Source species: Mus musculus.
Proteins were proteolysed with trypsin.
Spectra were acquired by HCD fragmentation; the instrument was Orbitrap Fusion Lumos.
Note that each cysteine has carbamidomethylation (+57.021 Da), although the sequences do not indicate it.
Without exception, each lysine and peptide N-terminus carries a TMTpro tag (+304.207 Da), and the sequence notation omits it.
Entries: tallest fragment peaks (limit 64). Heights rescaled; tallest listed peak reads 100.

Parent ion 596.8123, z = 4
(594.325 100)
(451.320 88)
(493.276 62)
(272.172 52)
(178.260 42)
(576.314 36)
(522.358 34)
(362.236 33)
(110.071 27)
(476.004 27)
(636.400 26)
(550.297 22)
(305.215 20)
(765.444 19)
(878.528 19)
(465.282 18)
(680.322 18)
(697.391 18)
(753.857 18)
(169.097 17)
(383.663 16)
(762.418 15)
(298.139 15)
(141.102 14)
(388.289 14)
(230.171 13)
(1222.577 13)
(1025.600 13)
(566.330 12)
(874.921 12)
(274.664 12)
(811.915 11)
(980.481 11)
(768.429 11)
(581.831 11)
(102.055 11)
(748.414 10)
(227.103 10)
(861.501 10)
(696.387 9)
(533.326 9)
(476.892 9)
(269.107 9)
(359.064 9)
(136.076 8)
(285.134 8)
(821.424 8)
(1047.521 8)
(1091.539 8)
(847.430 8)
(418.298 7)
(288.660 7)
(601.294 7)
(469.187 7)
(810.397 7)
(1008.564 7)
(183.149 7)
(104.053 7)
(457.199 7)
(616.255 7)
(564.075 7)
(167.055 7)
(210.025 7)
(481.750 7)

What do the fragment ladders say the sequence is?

The neutral mass of the precursor (m/z 596.8123, 4+) is 2383.220 Da.

Stepping through the y ions from the C-terminus, beginning from water plus a proton (19.018):
y1 451.320: +432.302 = K(+304.21)
y2 522.358: +71.038 = A
y3 636.400: +114.042 = N
y4 765.444: +129.044 = E
y5 878.528: +113.084 = L/I
y6 1025.600: +147.072 = F
Gap between the last y ion and the whole peptide (MH+): 1358.63 = an unread stretch

b ladder, starting at 1.007 for a proton, read from the N-terminus:
b1 362.236: +361.229 = G with the terminal +304.21
b2 493.276: +131.040 = M
b3 594.325: +101.049 = T
b5 762.418: +168.093 = a gap that could be A + P
b? 1091.539: +329.121 = an unread stretch
b? 1222.577: +131.038 = M

b 1222.577 plus y 1025.600 differs from the neutral mass plus two protons by 137.06 = H

What the steps support is GMT[gap 168.093][gap 329.121]MHFLENAK; they leave the rest open. L is written for L/I.

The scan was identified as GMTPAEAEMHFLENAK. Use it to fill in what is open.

168.093: PA, 168.090 by calculation
329.121: EAE, 329.122 by calculation
Total: 2383.216 Da calculated, 2383.220 Da from the precursor.

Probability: 99%
Peak assignments: 102.055 -> imm(E); 104.053 -> imm(M); 110.071 -> imm(H); 141.102 -> internal PA-CO; 169.097 -> internal PA; 269.107 -> internal MH; 285.134 -> internal HF; 298.139 -> internal PAE; 305.215 -> cleaved tag; 362.236 -> b_1; 451.320 -> y_1; 465.282 -> a_2; 469.187 -> internal AEMH; 493.276 -> b_2; 522.358 -> y_2; 566.330 -> a_3; 576.314 -> b_3-H2O; 581.831 -> y_7^2; 594.325 -> b_3; 636.400 -> y_3; 680.322 -> b_10^2; 748.414 -> y_4-NH3; 753.857 -> b_11^2; 762.418 -> b_5; 765.444 -> y_4; 810.397 -> b_12^2; 811.915 -> y_11^2; 847.430 -> y_12^2; 861.501 -> y_5-NH3; 874.921 -> b_13^2; 878.528 -> y_5; 1008.564 -> y_6-NH3; 1025.600 -> y_6; 1091.539 -> b_8; 1222.577 -> b_9